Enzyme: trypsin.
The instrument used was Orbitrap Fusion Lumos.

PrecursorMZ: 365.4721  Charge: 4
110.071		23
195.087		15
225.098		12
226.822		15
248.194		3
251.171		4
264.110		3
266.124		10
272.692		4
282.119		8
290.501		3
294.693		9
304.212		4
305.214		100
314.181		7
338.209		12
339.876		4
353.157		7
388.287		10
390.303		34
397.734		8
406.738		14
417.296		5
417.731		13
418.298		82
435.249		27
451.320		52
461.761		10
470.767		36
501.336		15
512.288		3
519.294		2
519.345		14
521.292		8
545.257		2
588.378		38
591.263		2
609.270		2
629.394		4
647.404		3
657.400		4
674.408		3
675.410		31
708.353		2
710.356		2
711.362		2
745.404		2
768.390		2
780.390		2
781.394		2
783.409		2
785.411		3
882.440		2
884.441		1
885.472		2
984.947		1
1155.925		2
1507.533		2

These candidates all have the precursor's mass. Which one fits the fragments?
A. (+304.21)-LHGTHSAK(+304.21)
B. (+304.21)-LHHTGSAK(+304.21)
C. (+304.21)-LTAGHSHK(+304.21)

C, (+304.21)-LTAGHSHK(+304.21). Matched fragment ions of the b and y series: 3 for A, 3 for B and 14 for C.

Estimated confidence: 99%
Annotated peaks: 451.320: y(1) | 588.378: y(2) | 294.693: y(2) 2+ | 675.410: y(3) | 338.209: y(3) 2+ | 406.738: y(4) 2+ | 435.249: y(5) 2+ | 290.501: y(5) 3+ | 470.767: y(6) 2+ | 314.181: y(6) 3+ | 521.292: y(7) 2+ | 418.298: b(1) | 519.345: b(2) | 647.404: b(4) | 657.400: y(3)-H2O | 397.734: y(4)-H2O 2+ | 461.761: y(6)-H2O 2+ | 512.288: y(7)-H2O 2+ | 501.336: b(2)-H2O | 629.394: b(4)-H2O | 390.303: a(1) | 195.087: GH internal | 225.098: HS internal | 264.110: GHS-H2O internal | 266.124: AGH internal | 282.119: GHS internal | 353.157: AGHS internal | 110.071: immonium H | 305.214: tag ion